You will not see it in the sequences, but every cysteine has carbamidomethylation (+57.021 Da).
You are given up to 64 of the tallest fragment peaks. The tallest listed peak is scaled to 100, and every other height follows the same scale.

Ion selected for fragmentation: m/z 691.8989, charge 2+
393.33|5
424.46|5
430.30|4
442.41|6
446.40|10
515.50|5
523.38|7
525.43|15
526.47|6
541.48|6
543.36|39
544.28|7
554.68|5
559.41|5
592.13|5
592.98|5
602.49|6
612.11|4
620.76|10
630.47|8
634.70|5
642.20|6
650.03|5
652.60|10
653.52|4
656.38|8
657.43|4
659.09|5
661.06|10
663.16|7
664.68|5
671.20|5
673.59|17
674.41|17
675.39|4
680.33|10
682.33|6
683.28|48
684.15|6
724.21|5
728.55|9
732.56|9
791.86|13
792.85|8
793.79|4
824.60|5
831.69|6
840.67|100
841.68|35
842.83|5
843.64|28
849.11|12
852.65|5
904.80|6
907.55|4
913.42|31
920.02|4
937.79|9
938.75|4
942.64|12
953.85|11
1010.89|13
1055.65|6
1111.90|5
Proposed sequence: AAETGLPALIAEVK [confident, 99%]
Mods: none; Theoretical neutral mass: 1381.7817 Da; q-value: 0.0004
Fragment assignments:
430.30 → b5+
446.40 → y4+
515.50 → a6+
525.43 → b6-H2O+
526.47 → b6-H2O+ isotope
541.48 → y5-H2O+
543.36 → b6+
544.28 → b6+ isotope
559.41 → y5+
683.28 → prec-H2O++
824.60 → b9+
840.67 → y8+
841.68 → y8+ isotope
937.79 → b10+
938.75 → b10+ isotope
953.85 → y9+
1010.89 → y10+
1111.90 → y11+

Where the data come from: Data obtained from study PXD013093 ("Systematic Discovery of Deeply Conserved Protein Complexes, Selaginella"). The analysed material came from Selaginella moellendorffii. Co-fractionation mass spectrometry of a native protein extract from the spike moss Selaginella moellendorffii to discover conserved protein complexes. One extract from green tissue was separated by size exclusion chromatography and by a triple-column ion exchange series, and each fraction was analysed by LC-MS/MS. Recorded for this sample: run type: fraction series; material: green tissue; extract: native protein extract, size exclusion chromatography; fraction: SEC fraction 33. The digesting enzyme was trypsin. The instrument used was Orbitrap Fusion Lumos. Fragment m/z values are accurate only to about 0.5.